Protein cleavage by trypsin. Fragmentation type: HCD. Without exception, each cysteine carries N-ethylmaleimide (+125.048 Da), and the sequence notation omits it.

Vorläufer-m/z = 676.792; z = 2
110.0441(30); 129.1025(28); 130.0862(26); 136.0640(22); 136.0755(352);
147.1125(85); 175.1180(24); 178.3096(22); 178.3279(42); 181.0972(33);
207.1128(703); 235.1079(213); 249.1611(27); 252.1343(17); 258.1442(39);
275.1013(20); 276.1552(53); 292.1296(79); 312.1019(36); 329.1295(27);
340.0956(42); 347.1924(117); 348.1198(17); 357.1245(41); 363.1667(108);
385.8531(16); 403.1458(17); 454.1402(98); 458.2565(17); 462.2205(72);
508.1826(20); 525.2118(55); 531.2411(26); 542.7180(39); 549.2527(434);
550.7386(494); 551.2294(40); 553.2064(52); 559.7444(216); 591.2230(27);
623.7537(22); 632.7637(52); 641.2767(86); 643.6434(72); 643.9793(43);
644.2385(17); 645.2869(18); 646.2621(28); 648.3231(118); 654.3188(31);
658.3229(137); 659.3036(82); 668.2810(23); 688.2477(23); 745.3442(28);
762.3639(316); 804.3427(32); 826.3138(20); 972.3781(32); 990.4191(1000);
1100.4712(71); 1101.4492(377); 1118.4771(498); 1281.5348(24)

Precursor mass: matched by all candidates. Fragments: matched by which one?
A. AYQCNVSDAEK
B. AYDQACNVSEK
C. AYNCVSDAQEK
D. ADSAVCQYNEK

Option A: AYQCNVSDAEK.

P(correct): 0.99
Fragment annotation: y1+ (147.1125), y2+ (276.1552), y3+ (347.1924), y4+ (462.2205), y5+ (549.2527), y6+ (648.3231), y7+ (762.3639), y8+ (990.4191), y9+ (1118.4771), y9++ (559.7444), y10+ (1281.5348), y10++ (641.2767), b2+ (235.1079), b3+ (363.1667), b4+ (591.2230), b6+ (804.3427), y1-H2O+ (129.1025), y1-NH3+ (130.0862), y2-H2O+ (258.1442), y5-H2O+ (531.2411), y7-NH3+ (745.3442), y9-H2O+ (1100.4712), y9-NH3+ (1101.4492), y9-H2O++ (550.7386), y9-NH3++ (551.2294), y10-NH3++ (632.7637), b5-NH3+ (688.2477), a2+ (207.1128), precursor-NH3++ (668.2810), int YQ (292.1296), int QC-CO (329.1295), int QC (357.1245), int SDAE (403.1458), imm Y (136.0755)